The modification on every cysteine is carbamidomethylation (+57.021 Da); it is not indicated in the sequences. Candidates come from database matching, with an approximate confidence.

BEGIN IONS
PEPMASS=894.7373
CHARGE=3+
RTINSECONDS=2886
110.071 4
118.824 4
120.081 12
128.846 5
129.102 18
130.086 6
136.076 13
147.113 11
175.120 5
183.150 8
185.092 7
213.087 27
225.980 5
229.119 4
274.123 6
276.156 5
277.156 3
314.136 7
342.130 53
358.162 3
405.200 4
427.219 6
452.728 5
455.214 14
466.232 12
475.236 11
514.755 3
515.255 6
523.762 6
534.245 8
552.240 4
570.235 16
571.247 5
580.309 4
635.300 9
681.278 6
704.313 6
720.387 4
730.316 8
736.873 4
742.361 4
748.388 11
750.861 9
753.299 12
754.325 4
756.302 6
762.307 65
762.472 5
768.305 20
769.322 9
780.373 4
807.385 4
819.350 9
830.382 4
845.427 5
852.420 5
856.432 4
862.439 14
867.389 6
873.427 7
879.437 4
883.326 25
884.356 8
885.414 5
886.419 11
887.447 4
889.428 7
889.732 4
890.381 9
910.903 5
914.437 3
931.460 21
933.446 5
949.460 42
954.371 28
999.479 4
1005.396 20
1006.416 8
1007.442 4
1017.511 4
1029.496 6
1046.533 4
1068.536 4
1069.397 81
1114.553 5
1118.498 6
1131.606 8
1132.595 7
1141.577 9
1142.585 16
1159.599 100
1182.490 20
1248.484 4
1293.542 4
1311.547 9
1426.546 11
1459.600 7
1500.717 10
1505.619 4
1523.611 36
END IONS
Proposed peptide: KLDDYLNSPLPDEIDADSM[+15.9949]EEEK
How sure: confident, 99%
Mods: oxidation on M19
Error: -0.0 ppm
Explained intensity: 76%
Observed mass: 2681.190 Da
Residues whose order the peaks leave open: K1-Y5
Fragment matches: y1-H2O (129.102), y1-NH3 (130.086), imm(Y) (136.076), y1 (147.113), int SP (185.092), int PD (213.087), int LD (229.119), y2 (276.156), int YL (277.156), int PDE (342.130), int DEI (358.162), y3 (405.200), b4-NH3 (455.214), b8-H2O^2+ (466.232), b8^2+ (475.236), b9-H2O^2+ (514.755), b9-NH3^2+ (515.255), b9^2+ (523.762), y4 (534.245), b10^2+ (580.309), b5 (635.300), y5 (681.278), y6-CH4SO (704.313), b13-NH3^2+ (742.361), b6 (748.388), b13^2+ (750.861), y13-H2O^2+ (753.299), y13^2+ (762.307), y6 (768.305), b7 (862.439), y15^2+ (867.389), y7 (883.326), y8-CH4SO (890.381), y16^2+ (910.903), b8-H2O (931.460), b8 (949.460), y8 (954.371), y9-CH4SO (1005.396), b9-NH3 (1029.496), b9 (1046.533), y9 (1069.397), a10 (1131.606), b10-H2O (1141.577), b10-NH3 (1142.585), b10 (1159.599), y10 (1182.490), y11 (1311.547), y12 (1426.546), y13-CH4SO (1459.600), b13 (1500.717), y13-H2O (1505.619), y13 (1523.611)

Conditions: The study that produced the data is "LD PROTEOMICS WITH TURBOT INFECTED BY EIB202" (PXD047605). The sample was taken from Scophthalmus maximus. Protease: trypsin. Mass spectrometer: Q Exactive HF. Fragmentation method: HCD.